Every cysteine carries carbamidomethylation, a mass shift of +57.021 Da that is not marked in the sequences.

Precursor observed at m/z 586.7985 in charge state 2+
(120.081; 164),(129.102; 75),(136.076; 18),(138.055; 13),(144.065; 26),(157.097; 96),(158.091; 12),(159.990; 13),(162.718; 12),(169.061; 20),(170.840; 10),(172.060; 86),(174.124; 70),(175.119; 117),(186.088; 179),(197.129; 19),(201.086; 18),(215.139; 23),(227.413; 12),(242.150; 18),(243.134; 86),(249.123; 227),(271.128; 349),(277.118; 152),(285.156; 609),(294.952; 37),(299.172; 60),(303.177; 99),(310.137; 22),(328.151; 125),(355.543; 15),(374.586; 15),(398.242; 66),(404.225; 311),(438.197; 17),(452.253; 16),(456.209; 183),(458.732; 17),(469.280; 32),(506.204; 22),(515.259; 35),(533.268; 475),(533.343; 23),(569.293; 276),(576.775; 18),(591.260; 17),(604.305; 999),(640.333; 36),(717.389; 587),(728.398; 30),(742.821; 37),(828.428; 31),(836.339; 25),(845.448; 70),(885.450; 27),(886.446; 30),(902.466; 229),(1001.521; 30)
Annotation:
  175.119 y1 +R
  303.177 y2 +Q
  404.225 y3 +T
  533.268 y4 +E
  604.305 y5 +A
  717.389 y6 +L
  845.448 y7 +Q
  902.466 y8 +G
  172.060 b1 +(ac)-E
  271.128 b2 +V
  328.151 b3 +G
  456.209 b4 +Q
  569.293 b5 +L
  640.333 b6 +A
  158.091 y1-NH3
  515.259 y4-H2O
  828.428 y7-NH3
  885.450 y8-NH3
  310.137 b3-H2O
  438.197 b4-H2O
  144.065 a1
  243.134 a2
  129.102 internal VG-CO
  157.097 internal VG
  186.088 internal GQ
  201.086 internal AE
  242.150 internal QL
  285.156 internal VGQ
  299.172 internal GQL
  398.242 internal VGQL
  886.446 y8-NH3 M+1
Candidate peptides:
1. (ac)-EVGQLAETQR (99%)
Chemical formula: C48H81N15O19; Monoisotopic mass: 1171.5833 Da; Mass error: -0.7 ppm; Explained intensity: 83%; Bond coverage: 9 of 9; From protein: Progonadoliberin-1 (GNRH1, P01148); Position in protein: 51-60; Order not fixed by the main ion series: none

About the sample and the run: Source species: Homo sapiens. The proteins underwent trypsin digestion. Fragmentation was carried out by HCD.